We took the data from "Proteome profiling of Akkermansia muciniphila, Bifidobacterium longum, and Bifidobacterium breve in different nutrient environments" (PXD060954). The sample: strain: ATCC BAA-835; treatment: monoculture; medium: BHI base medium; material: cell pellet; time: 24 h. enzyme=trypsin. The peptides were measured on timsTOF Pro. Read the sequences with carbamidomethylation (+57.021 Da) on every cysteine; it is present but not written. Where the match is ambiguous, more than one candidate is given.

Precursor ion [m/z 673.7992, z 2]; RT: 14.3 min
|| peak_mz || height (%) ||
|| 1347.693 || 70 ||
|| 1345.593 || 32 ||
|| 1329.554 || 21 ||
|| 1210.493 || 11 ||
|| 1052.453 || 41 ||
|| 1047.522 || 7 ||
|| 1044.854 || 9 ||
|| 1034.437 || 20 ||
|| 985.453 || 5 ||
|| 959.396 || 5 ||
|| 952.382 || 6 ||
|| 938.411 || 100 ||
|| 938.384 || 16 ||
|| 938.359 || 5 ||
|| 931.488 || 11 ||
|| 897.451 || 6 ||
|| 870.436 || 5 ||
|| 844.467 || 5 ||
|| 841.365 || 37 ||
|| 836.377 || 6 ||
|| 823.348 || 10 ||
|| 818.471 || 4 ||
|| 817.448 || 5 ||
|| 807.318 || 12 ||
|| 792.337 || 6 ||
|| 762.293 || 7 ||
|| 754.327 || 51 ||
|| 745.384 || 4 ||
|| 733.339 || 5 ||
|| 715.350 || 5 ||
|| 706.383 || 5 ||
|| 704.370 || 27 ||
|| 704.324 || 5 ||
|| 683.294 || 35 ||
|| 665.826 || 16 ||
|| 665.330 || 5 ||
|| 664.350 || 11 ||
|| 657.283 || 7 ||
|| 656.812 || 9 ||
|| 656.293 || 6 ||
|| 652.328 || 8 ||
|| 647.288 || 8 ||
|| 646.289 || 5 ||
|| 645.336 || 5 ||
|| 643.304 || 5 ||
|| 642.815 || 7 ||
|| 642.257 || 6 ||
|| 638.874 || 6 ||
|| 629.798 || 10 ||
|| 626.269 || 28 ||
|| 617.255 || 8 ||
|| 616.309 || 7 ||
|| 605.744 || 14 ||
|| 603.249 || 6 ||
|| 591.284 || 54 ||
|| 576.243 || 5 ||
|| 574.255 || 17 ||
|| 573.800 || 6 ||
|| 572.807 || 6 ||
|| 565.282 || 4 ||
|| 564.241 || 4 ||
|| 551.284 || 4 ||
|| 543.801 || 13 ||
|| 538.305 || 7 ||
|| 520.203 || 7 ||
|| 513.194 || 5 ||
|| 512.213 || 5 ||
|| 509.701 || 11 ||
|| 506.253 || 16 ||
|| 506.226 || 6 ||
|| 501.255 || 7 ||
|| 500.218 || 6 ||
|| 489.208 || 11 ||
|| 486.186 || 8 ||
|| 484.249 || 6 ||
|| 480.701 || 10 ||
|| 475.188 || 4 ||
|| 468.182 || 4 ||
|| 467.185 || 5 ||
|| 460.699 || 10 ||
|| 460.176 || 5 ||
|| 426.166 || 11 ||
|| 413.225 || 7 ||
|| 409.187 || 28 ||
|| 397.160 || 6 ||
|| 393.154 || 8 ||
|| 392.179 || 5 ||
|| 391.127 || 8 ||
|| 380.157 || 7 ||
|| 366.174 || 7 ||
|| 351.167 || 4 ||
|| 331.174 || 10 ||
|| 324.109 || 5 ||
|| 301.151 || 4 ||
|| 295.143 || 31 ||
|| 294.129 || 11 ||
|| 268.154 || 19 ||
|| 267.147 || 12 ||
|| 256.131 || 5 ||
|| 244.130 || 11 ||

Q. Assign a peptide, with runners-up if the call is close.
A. FFNPSAGYGCAR
Probability: 0.99

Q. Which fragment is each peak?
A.
626.269 y5
683.294 y6
754.327 y7
841.365 y8
938.411 y9
1052.453 y10
295.143 b2
409.187 b3
823.348 y8-H2O
1034.437 y10-H2O
489.208 b4-NH3
576.243 b5-NH3
267.147 a2
Further peaks fit a co-eluting peptide: NSVDNLLNSTNR (2+, m/z 673.84): b3 301.151, y5 591.284, b6 643.304, y6 704.370, y7 817.448, y8 931.488